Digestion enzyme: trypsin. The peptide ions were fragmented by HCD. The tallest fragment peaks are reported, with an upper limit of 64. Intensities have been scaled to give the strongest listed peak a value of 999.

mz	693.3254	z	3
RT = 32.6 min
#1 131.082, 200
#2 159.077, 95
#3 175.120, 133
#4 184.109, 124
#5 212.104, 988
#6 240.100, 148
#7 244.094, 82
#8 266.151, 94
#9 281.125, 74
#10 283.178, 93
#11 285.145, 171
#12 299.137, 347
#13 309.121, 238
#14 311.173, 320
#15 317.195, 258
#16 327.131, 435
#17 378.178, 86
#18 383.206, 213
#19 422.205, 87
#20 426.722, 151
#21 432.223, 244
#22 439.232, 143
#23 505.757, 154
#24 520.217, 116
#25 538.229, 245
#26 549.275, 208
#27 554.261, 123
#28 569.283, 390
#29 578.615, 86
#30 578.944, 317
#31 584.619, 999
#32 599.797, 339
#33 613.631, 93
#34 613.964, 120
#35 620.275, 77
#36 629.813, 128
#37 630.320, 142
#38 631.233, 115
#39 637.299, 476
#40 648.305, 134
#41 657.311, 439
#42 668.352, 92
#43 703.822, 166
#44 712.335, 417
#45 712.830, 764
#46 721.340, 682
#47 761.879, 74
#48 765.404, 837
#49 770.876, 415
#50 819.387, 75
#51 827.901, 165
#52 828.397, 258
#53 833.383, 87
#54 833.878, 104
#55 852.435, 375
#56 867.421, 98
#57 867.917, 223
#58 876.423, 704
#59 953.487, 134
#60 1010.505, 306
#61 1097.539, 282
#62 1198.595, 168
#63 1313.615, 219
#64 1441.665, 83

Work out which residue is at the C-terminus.
R, arginine.

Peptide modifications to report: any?
Yes, it bears cyclisation to pyroglutamate on the N-terminus.

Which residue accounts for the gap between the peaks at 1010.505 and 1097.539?
It works out to 87.034, which fits serine (S) (residue mass 87.032).

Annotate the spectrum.
212.104: a3; 765.404: y7; 712.830: y14-NH3²⁺; 876.423: y17²⁺; 721.340: y14²⁺; 637.299: b7; 657.311: y13²⁺; 327.131: b4; 712.335: y14-H2O²⁺; 770.876: y15²⁺; 569.283: y5; 852.435: y8; 299.137: a4; 599.797: y12²⁺; 311.173: int. PNV; 1010.505: y10; 1097.539: y11; 828.397: y16²⁺ iso1; 317.195: y3; 538.229: b6; 432.223: y4; 309.121: b4-H2O; 867.917: y17-NH3²⁺; 1313.615: y13; 383.206: y7²⁺; 549.275: y11²⁺; 131.082: int. AS-CO; 285.145: y5²⁺; 1198.595: y12; 827.901: y16²⁺; 505.757: y10²⁺; 426.722: y8²⁺; 240.100: b3; 439.232: int. PNVQ; 953.487: y9; 648.305: y13-H2O²⁺; 175.120: y1; 554.261: int. PNVQD; 613.964: y18³⁺ iso1; 520.217: b6-H2O; 867.421: y17-H2O²⁺; 159.077: int. AS; 613.631: y18³⁺; 668.352: y6; 1441.665: y14; 244.094: int. QD; 620.275: b7-NH3; 819.387: y16-NH3²⁺

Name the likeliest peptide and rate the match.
{"[Gln->pyro-Glu]-QGASPNVQDTSGTSPVHDAAR": 0.99}